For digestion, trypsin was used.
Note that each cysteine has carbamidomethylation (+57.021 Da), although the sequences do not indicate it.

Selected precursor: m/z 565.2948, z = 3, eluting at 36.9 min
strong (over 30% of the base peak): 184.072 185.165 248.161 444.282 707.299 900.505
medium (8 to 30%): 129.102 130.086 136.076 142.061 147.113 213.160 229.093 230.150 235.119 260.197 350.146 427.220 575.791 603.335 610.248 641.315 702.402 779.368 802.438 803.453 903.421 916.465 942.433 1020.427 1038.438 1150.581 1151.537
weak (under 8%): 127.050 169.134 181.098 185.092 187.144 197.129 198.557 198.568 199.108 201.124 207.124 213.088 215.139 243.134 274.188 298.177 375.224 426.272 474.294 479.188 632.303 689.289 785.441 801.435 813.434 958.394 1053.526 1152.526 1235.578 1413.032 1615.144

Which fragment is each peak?
  129.102 y1-H2O
  130.086 y1-NH3
  147.113 y1
  169.134 int. PV-CO
  181.098 int. TP-H2O
  185.092 int. DP-CO
  185.165 a2
  197.129 int. PV
  199.108 int. TP
  201.124 int. VT
  207.124 int. PH-CO
  213.088 int. DP
  213.160 b2
  215.139 int. LE-CO
  230.150 y2-H2O
  235.119 int. PH
  243.134 int. LE
  248.161 y2
  298.177 int. PVT
  350.146 int. PHD
  426.272 y4-H2O
  444.282 y4
  479.188 int. PHDE
  575.791 y10^2
  707.299 int. PHDELD
  801.435 y7
  916.465 y8
  1053.526 y9
  1150.581 y10

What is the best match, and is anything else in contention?
VLETTPHDELDPVTK [confident, 99%]

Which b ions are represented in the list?
b2.

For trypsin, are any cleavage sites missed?
No missed cleavages.

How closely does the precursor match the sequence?
Compared with the calculated m/z (565.2930), the error amounts to +3.3 ppm.